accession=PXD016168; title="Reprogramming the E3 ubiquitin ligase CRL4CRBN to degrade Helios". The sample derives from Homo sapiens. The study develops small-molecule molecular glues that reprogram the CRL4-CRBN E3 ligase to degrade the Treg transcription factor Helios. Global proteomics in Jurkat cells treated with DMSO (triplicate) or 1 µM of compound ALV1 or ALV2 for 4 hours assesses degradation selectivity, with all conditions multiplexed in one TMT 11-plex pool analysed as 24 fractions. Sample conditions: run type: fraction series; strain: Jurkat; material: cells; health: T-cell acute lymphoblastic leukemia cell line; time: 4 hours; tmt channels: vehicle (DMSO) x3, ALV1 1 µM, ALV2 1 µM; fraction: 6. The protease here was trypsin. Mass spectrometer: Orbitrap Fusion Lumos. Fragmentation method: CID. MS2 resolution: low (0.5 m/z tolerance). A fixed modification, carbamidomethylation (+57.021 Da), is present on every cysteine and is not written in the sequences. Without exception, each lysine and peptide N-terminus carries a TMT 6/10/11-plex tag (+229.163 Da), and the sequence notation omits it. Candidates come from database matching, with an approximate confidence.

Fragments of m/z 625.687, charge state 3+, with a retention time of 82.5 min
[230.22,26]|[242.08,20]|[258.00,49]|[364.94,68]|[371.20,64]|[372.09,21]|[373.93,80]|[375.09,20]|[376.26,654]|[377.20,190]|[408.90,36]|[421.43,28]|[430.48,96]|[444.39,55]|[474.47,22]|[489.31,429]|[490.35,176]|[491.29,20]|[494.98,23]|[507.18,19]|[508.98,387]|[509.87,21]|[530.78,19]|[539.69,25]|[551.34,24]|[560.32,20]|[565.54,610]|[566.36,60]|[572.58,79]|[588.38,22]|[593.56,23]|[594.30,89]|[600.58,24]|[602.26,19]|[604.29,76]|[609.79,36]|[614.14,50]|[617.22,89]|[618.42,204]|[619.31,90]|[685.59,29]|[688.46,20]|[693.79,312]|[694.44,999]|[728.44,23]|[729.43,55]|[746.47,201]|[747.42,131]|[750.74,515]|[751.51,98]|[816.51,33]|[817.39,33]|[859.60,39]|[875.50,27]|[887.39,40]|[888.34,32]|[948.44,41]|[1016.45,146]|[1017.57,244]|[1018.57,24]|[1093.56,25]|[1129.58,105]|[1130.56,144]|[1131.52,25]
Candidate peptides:
1. VETEQAEIQELK, 0.99
PTMs: only the fixed ones
Calculated monoisotopic mass: 1874.0403 Da
Explained intensity: 62%
Source protein: Centromere protein F (CENPF, P49454)
Location: 920-931
Neutral mass: 1874.039 Da
Assigned peaks: y(4)++ (373.93) | y(1) (376.26) | y(1) isotope (377.20) | y(5)++ (430.48) | b(6)++ (444.39) | y(2) (489.31) | y(2) isotope (490.35) | y(6)++ (494.98) | b(7)++ (508.98) | b(8)++ (565.54) | y(8)++ (594.30) | y(3) (618.42) | y(3) isotope (619.31) | b(4) (688.46) | b(10)++ (693.79) | y(4)-H2O (728.44) | y(4)-NH3 (729.43) | y(4) (746.47) | b(11)++ (750.74) | b(5) (816.51) | y(5) (859.60) | b(6) (887.39) | b(7) (1016.45) | b(8) (1129.58)